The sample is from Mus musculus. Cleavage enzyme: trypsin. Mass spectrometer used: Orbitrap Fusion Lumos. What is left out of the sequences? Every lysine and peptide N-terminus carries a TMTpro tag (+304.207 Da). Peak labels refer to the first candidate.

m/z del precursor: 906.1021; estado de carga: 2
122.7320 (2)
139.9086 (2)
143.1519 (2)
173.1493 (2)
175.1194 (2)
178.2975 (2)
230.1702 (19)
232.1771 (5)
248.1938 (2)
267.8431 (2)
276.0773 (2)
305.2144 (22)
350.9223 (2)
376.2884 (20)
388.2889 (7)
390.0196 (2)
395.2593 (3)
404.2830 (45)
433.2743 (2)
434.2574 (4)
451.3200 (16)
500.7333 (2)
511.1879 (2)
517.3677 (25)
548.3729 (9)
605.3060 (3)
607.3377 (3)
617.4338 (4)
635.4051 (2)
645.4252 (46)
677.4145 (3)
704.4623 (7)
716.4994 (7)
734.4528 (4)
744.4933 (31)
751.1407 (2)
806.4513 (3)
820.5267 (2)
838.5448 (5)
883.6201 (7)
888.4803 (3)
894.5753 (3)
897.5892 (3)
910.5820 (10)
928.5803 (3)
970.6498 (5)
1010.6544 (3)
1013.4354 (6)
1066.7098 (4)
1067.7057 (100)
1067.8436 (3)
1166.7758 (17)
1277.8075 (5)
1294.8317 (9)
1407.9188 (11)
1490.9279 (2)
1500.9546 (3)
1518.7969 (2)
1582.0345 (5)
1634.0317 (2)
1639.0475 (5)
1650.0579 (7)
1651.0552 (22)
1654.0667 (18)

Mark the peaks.
305.2144 whole tag; 376.2884 a1; 404.2830 b1; 451.3200 y1; 517.3677 b2; 617.4338 a3; 645.4252 b3; 704.4623 y7++; 716.4994 a4; 744.4933 b4; 883.6201 y2; 897.5892 p-NH3++; 928.5803 b6; 970.6498 y3; 1067.7057 y4; 1166.7758 y5; 1277.8075 y6-NH3; 1294.8317 y6; 1407.9188 y7

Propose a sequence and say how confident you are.
VIQVPSKK
Match probability: 99%
Could also be: nothing close

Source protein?
Selenium-binding protein 2 (Selenbp2, Q63836), residues 290 to 297; number of other genes with the same peptide: 1.

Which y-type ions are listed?
y1, y2, y3, y4, y5, y6 and y7.

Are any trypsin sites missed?
1 in total, after K7.